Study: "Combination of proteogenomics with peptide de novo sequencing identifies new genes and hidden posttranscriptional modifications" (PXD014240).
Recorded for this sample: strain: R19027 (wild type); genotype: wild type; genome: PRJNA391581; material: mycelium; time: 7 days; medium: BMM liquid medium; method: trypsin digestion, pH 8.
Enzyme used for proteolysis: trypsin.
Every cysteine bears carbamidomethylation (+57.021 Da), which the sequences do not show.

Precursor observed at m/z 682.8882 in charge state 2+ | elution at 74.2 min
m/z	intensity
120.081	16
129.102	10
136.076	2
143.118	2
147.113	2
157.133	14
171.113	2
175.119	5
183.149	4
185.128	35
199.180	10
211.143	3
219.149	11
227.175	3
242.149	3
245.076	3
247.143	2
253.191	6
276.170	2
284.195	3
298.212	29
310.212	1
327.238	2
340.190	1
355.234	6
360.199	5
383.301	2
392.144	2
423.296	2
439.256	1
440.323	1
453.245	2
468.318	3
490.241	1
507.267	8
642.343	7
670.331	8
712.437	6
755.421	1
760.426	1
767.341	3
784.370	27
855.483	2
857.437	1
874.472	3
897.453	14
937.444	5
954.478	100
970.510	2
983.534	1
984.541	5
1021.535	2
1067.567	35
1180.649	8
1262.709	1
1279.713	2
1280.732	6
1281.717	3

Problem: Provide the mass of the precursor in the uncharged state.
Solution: By the relation M = (m/z − 1.00728) × 2, M is 1363.762 Da.

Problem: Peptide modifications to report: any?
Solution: Nope.

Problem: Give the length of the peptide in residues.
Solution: It contains 12 residues.

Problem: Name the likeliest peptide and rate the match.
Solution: {"ALLIGINYFGQR": "99%"}

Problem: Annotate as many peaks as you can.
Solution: y(1) = 175.119, y(3) = 360.199, y(4) = 507.267, y(5) = 670.331, y(6) = 784.370, y(7) = 897.453, y(8) = 954.478, y(9) = 1067.567, y(10) = 1180.649, b(2) = 185.128, b(3) = 298.212, b(5) = 468.318, y(4)-NH3 = 490.241, y(6)-NH3 = 767.341, y(8)-NH3 = 937.444, a(2) = 157.133, a(5) = 440.323, int(IG-CO) = 143.118, int(IG) = 171.113, int(LL-CO) = 199.180, int(LL) = 227.175, int(LIG) = 284.195, immonium F = 120.081, immonium Y = 136.076

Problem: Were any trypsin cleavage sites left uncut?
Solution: None present.

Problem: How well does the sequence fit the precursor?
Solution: Error +0.5 ppm vs. calculated m/z 682.8879.

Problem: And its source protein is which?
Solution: Peptidase C14 caspase domain-containing protein (SMACR_08290, A0A8S8ZJ58), residues 135 to 146.